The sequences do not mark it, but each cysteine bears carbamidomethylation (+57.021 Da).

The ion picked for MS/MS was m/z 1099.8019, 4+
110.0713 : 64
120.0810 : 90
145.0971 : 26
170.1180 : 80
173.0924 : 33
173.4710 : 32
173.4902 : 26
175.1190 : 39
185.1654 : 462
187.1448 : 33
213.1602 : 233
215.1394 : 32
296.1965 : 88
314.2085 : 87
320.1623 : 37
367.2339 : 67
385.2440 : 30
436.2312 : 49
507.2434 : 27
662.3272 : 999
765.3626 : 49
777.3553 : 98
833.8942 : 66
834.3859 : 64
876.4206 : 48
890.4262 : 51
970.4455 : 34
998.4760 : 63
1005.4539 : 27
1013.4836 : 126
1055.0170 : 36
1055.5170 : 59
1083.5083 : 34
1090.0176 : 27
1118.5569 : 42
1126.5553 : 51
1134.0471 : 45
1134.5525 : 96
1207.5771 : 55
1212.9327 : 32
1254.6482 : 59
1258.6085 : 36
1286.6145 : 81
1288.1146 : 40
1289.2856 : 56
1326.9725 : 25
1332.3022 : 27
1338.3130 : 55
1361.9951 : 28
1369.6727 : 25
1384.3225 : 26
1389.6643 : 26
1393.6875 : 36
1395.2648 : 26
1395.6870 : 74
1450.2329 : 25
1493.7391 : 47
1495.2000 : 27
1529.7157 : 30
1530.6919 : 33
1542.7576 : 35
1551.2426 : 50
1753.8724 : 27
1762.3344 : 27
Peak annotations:
- 175.1190: y1
- 436.2312: y3
- 662.3272: y5
- 777.3553: y6
- 876.4206: y7
- 1013.4836: y8
- 507.2434: y8 2+
- 1126.5553: y9
- 1254.6482: y10
- 1369.6727: y11
- 1529.7157: y12
- 765.3626: y12 2+
- 833.8942: y13 2+
- 890.4262: y14 2+
- 998.4760: y16 2+
- 1055.0170: y17 2+
- 1134.0471: y19 2+
- 1207.5771: y20 2+
- 1286.6145: y22 2+
- 1393.6875: y23 2+
- 1450.2329: y24 2+
- 1493.7391: y25 2+
- 1551.2426: y26 2+
- 213.1602: b2
- 314.2085: b3
- 385.2440: b4
- 1090.0176: y18-NH3 2+
- 1542.7576: y26-NH3 2+
- 296.1965: b3-H2O
- 367.2339: b4-H2O
- 185.1654: a2
- 145.0971: internal-TA-CO
- 173.0924: internal-TA
- 187.1448: internal-IT-CO
- 215.1394: internal-IT
- 320.1623: internal-TAF
- 110.0713: immonium H
- 120.0810: immonium F
- 1055.5170: y17 2+ M+1
- 1134.5525: y19 2+ M+1
Putative peptide: VITAFNDGLNHLDSLK(+86.04)GTFASLSELHCDKLHVDPENFR (prob. 90%)
Modifications: hydroxyisobutyrylation on K16; Formula: C194H299N53O62S; Calculated monoisotopic mass: 4395.1594 Da; Precursor error: +4.3 ppm; Share of listed intensity explained: 80%; Bonds covered: 24 of 37; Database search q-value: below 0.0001; Precursor neutral mass: 4395.178 Da; Residues the ladder does not order: V1-I2, F5-L12, G17-T18, A20-S21, S23-E24, P34-E35, N36-F37

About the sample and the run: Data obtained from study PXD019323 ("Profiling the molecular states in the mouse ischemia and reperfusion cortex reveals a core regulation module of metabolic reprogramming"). This one is from Mus musculus. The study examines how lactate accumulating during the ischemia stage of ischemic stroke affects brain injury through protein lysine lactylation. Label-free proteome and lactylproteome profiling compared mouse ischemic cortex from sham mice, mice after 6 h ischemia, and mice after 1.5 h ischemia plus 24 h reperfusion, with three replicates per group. The protease used was trypsin. The mass spectrometer used was Q Exactive Plus, with HCD as the fragmentation method.